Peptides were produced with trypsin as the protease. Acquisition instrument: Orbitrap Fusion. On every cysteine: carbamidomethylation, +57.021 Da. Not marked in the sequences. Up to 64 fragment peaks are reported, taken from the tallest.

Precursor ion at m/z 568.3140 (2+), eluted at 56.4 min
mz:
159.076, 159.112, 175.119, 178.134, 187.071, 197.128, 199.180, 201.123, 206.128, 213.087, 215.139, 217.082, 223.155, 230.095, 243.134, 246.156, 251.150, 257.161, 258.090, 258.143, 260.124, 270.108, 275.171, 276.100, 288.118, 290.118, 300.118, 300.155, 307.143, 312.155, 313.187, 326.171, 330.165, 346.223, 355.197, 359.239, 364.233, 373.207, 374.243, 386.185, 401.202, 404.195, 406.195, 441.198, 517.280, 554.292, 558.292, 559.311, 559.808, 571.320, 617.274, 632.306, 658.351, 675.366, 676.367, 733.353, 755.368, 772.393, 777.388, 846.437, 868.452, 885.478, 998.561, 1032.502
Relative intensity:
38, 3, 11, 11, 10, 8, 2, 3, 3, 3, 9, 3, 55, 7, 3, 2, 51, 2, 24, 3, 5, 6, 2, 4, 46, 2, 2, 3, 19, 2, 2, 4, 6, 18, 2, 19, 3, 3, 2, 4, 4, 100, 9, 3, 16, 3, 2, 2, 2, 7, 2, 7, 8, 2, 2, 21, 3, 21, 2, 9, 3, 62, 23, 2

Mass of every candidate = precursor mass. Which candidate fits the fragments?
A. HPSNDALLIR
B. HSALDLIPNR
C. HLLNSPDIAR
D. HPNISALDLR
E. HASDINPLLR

Final answer: C, HLLNSPDIAR.

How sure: near certain
What each peak is:
175.119  y1
213.087  int. PD
223.155  a2
246.156  y2
251.150  b2
300.118  int. SPD
300.155  int. DIA
326.171  int. PDI
346.223  b3-H2O
359.239  y3
364.233  b3
554.292  y5-NH3
559.311  precursor-H2O²⁺
559.808  precursor-H2O²⁺ M+1
571.320  y5
658.351  y6
755.368  y7-NH3
772.393  y7
777.388  b7
868.452  y8-NH3
885.478  y8
998.561  y9
Likely also present: TGEITDIPCK/2 at m/z 567.28, with b2 159.076, b3 288.118, y2 307.143, b4 401.202, y3 404.195, y4 517.280, b6 617.274, y5 632.306, y6 733.353, y7 846.437, y9 1032.502